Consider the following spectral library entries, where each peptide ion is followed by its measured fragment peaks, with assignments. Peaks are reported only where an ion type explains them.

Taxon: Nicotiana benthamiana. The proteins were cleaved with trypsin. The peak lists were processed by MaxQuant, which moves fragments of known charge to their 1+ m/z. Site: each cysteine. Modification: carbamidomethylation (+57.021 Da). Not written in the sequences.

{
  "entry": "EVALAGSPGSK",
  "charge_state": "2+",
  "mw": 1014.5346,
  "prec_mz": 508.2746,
  "moz": [603.3096,201.1233,388.2188,532.2723,787.4307,129.1023,716.3936,229.1181,300.1551,157.1335,282.1445,147.1128,185.1283,102.0553,130.0864,211.1076,475.2509,395.2281,585.2994,514.2618,370.2082,216.0972,234.1446,242.1131,769.4183],
  "rel": [100,79,72,55,54,27,27,25,23,20,17,17,14,12,12,11,10,9,8,7,7,7,7,5,5],
  "annotation": ["y7","a2","y4","y6","y9","y1-H2O","y8","b2","b3","int AL-CO","b3-H2O","y1","int AL","a1","y1-NH3","b2-H2O","y5","b4-H2O","y7-H2O","y6-H2O","y4-H2O","int AGS","y2","int GSP","y9-H2O"]
}
P(correct): 0.99

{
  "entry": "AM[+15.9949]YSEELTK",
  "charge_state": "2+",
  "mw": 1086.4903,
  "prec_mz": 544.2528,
  "moz": [869.4246,219.0796,706.3615,129.1023,155.0814,147.1127,136.0757,248.1602,130.0862,361.2442,952.4612,619.3290,490.2863,346.1240,851.4135,509.1885,102.0553,1016.4615,459.2088,318.1444,230.1497],
  "rel": [100,50,50,40,39,31,31,23,16,15,13,12,11,11,9,8,6,5,5,4,4],
  "annotation": ["y7","b2","y6","y1-H2O","b2-CH4SO","y1","imm Y","y2","y1-NH3","y3","y8-CH4SO","y5","y4","int SEE","y7-H2O","int YSEE","imm E","y8","int SEEL","b3-CH4SO","y2-H2O"]
}
P(correct): 0.99